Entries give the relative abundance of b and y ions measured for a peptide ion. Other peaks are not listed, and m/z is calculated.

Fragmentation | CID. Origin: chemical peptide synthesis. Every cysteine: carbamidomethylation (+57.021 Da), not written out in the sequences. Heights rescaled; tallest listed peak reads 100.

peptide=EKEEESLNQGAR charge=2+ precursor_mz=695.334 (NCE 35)
246.156: 4 y2; 258.145: 6 b2; 303.178: 23 y3; 373.201: 1 y7++; 387.187: 19 b3; 423.198: 1 b7++
431.236: 25 y4; 480.219: 14 b8++; 502.244: 3 y9++; 516.230: 9 b4; 544.249: 1 b9++; 545.279: 65 y5
566.765: 4 y10++; 608.278: 1 b11++; 630.813: 44 y11++; 645.273: 24 b5; 658.363: 31 y6; 732.305: 3 b6
745.395: 100 y7; 845.389: 14 b7; 874.438: 61 y8; 959.432: 5 b8; 1003.480: 61 y9; 1087.490: 6 b9
1132.523: 73 y10; 1144.512: 2 b10; 1215.549: 10 b11; 1260.618: 3 y11

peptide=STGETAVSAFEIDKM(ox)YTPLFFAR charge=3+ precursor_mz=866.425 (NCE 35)
246.108: 1 b3; 246.156: 1 y2; 327.192: 1 y5++; 375.151: 8 b4; 375.719: 8 y6++; 393.224: 3 y3
426.242: 2 y7++; 476.199: 5 b5; 540.293: 7 y4; 547.236: 4 b6; 581.292: 2 y9++; 645.339: 9 y10++
646.304: 11 b7; 653.377: 4 y5; 702.853: 11 y11++; 733.336: 8 b8; 750.430: 91 y6; 759.395: 9 y12++
792.367: 14 b15++; 804.373: 4 b9; 823.916: 6 y13++; 851.477: 27 y7; 873.898: 3 b16++; 897.450: 22 y14++
924.422: 41 b17++; 932.969: 29 y15++; 951.442: 3 b10; 972.948: 2 b18++; 976.485: 100 y16++; 1014.541: 15 y8
1026.019: 95 y17++; 1061.537: 63 y18++; 1080.484: 6 b11; 1103.025: 13 b20++; 1112.061: 84 y19++; 1161.576: 7 y9
1176.559: 20 b21++; 1176.583: 20 y20++; 1193.568: 4 b12; 1205.093: 89 y21++; 1212.077: 3 b22++; 1255.617: 1 y22++
1289.671: 1 y10; 1308.595: 3 b13; 1404.698: 1 y11; 1436.690: 4 b14; 1583.726: 1 b15; 1746.789: 1 b16
1847.837: 2 b17

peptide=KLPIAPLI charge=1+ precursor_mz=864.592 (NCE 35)
242.186: 1 b2; 245.186: 1 y2; 339.239: 1 b3; 342.239: 42 y3; 413.276: 16 y4; 452.323: 12 b4
523.360: 77 b5; 526.360: 1 y5; 620.413: 4 b6; 623.413: 100 y6; 733.497: 33 b7; 736.497: 32 y7

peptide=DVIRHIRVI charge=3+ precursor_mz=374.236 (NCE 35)
132.102: 1 y1; 194.139: 1 y3++; 215.103: 5 b2; 231.170: 1 y2; 242.648: 1 b4++; 250.681: 1 y4++
311.177: 3 b5++; 319.211: 3 y5++; 328.187: 1 b3; 387.271: 3 y3; 397.261: 7 y6++; 445.770: 3 b7++
453.803: 100 y7++; 484.288: 1 b4; 495.304: 1 b8++; 500.355: 4 y4; 503.338: 2 y8++; 621.347: 1 b5
637.414: 1 y5; 734.431: 1 b6

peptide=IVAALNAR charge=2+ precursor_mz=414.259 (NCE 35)
175.119: 2 y1; 213.160: 46 b2; 237.145: 1 y4++; 246.156: 2 y2; 284.197: 10 b3; 308.182: 4 y6++
355.234: 11 b4; 357.716: 1 y7++; 360.199: 9 y3; 468.318: 8 b5; 473.283: 13 y4; 544.320: 11 y5
582.361: 2 b6; 615.357: 100 y6; 653.398: 1 b7; 714.426: 4 y7

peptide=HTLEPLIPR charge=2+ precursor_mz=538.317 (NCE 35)
175.119: 7 y1; 239.114: 49 b2; 272.172: 14 y2; 298.200: 2 y5++; 352.198: 5 b3; 362.721: 1 y6++
385.256: 3 y3; 419.263: 1 y7++; 451.261: 1 b8++; 469.787: 3 y8++; 481.241: 34 b4; 498.340: 4 y4
578.293: 1 b5; 595.393: 77 y5; 691.377: 2 b6; 724.435: 30 y6; 804.461: 9 b7; 837.519: 100 y7
901.514: 2 b8; 938.567: 42 y8

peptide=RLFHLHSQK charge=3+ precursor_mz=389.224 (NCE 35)
138.089: 1 y2++; 147.113: 16 y1; 209.134: 1 b3++; 250.135: 33 y4++; 270.192: 5 b2; 275.171: 4 y2
277.664: 56 b4++; 306.677: 39 y5++; 334.206: 21 b5++; 362.203: 37 y3; 375.206: 53 y6++; 402.735: 27 b6++
417.261: 29 b3; 446.251: 29 b7++; 499.262: 60 y4; 505.283: 5 y8++; 510.280: 49 b8++; 554.320: 100 b4
612.346: 17 y5; 667.404: 38 b5; 749.405: 1 y6; 804.463: 3 b6; 891.495: 1 b7; 896.474: 1 y7

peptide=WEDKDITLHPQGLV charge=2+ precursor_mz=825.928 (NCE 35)
288.192: 1 y3; 316.129: 3 b2; 382.227: 1 y7++; 416.250: 5 y4; 431.156: 4 b3; 444.709: 2 b7++
489.293: 1 y9++; 501.251: 1 b8++; 513.303: 67 y5; 559.251: 4 b4; 569.780: 2 b9++; 610.854: 5 y11++
618.306: 2 b10++; 650.362: 33 y6; 668.367: 29 y12++; 674.278: 13 b5; 682.336: 19 b11++; 710.846: 13 b12++
732.888: 6 y13++; 763.446: 13 y7; 767.388: 73 b13++; 787.362: 24 b6; 864.494: 34 y8; 888.410: 8 b7
977.578: 16 y9; 1001.494: 35 b8; 1092.605: 21 y10; 1138.553: 100 b9; 1220.700: 6 y11; 1235.605: 2 b10
1335.727: 10 y12; 1363.664: 1 b11; 1420.686: 1 b12; 1464.769: 1 y13; 1533.770: 1 b13